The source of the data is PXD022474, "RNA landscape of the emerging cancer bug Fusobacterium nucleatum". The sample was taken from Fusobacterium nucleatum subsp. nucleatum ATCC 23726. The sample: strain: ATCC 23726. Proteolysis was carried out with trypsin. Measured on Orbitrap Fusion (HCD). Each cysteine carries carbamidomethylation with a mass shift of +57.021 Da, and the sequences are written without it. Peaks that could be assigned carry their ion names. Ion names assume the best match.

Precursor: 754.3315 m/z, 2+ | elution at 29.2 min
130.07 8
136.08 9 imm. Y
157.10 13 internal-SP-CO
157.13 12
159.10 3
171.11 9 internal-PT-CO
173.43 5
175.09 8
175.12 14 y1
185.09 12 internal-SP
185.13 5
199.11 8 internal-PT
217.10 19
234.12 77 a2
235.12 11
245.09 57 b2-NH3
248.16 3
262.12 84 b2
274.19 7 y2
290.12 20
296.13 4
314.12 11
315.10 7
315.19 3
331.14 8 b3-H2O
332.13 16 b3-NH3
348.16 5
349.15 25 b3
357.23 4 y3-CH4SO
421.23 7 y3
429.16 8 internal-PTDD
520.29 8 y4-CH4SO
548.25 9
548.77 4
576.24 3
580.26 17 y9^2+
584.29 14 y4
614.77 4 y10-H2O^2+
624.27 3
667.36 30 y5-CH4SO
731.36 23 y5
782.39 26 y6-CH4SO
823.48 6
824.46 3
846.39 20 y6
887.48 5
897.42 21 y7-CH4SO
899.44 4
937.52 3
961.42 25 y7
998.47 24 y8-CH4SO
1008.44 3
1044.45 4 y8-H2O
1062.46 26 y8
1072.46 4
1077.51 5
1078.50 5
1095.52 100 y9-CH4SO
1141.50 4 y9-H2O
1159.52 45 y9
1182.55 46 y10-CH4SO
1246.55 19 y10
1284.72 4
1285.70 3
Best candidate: NFSPTDDFYM[+15.9949]VR (99%)
PTMs: oxidation on M10; Molecular formula: C67H94N16O22S; Theoretical neutral mass: 1506.6449 Da; Error: +2.3 ppm; Cleavages seen: 10 of 11; Protein match: YARHG domain-containing protein (HMPREF0397_1238, D5RDF3); Neutral mass: 1506.648 Da; Order not shown by the fragments: N1-F2